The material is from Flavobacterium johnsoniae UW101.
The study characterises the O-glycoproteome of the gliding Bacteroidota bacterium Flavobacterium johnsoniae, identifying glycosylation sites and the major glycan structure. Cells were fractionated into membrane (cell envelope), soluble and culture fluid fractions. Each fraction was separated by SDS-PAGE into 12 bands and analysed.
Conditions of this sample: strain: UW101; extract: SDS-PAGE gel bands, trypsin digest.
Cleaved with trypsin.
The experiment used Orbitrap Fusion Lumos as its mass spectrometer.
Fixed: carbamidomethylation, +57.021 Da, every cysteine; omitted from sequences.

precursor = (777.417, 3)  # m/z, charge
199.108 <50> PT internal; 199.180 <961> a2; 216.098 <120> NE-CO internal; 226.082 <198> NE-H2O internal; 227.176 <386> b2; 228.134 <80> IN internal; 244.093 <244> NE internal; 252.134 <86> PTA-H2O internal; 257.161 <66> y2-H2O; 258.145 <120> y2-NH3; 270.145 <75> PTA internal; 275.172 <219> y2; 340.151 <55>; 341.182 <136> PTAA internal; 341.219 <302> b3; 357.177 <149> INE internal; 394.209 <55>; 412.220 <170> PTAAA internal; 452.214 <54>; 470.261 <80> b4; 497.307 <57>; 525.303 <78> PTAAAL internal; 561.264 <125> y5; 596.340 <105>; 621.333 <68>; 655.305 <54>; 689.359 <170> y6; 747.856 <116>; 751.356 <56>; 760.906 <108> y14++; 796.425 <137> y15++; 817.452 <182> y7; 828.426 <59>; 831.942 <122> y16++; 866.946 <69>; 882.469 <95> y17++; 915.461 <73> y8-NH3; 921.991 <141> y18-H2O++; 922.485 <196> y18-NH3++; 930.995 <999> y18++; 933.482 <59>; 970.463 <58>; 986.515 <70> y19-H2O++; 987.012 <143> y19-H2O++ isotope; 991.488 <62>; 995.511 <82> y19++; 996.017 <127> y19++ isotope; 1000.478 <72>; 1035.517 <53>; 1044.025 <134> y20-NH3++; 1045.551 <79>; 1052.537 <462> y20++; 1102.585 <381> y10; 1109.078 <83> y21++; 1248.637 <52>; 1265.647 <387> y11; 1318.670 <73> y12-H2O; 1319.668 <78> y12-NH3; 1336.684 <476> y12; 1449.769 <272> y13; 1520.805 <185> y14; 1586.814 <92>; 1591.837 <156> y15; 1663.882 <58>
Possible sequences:
  IINEPTAAALAYGLDKKGNDQK [very high]
PTMs: none
Molecular formula: C102H168N28O34
Intensity explained: 87%
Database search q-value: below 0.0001
Species: Flavobacterium johnsoniae
Precursor neutral mass: 2329.229 Da
Residues whose order the peaks leave open: G13-D15, G18-D20, Q21-K22